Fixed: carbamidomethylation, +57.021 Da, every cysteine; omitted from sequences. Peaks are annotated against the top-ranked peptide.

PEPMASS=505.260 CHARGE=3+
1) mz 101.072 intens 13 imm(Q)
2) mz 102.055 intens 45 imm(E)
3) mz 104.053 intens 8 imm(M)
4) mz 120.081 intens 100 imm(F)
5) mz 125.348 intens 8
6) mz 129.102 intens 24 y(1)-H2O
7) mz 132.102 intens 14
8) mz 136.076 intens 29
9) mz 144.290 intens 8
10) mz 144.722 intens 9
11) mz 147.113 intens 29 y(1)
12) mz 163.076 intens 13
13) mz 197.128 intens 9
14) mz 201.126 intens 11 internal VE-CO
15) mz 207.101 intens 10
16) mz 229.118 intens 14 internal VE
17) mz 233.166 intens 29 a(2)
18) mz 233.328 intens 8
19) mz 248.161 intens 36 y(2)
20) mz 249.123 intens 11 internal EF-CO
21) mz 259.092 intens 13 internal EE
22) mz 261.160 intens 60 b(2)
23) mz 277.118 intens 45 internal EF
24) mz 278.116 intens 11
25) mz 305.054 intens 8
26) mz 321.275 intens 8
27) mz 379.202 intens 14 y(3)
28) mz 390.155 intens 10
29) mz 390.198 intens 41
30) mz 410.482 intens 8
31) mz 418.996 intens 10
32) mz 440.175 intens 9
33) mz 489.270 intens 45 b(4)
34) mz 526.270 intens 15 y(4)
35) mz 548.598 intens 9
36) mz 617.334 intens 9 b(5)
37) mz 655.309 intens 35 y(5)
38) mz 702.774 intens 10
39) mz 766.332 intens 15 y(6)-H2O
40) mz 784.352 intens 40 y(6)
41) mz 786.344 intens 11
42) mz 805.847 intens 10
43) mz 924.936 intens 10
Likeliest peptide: LFVEQLEEFMTK
Estimated confidence: firm, 99%
Modified residues: none
Formula: C70H108N14O21S
Neutral mass: 1512.758 Da
Order not fixed by the main ion series: L1-F2, V3-E4

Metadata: The sample is from Homo sapiens. Proteins were cut into peptides with trypsin. Fragmentation method: HCD.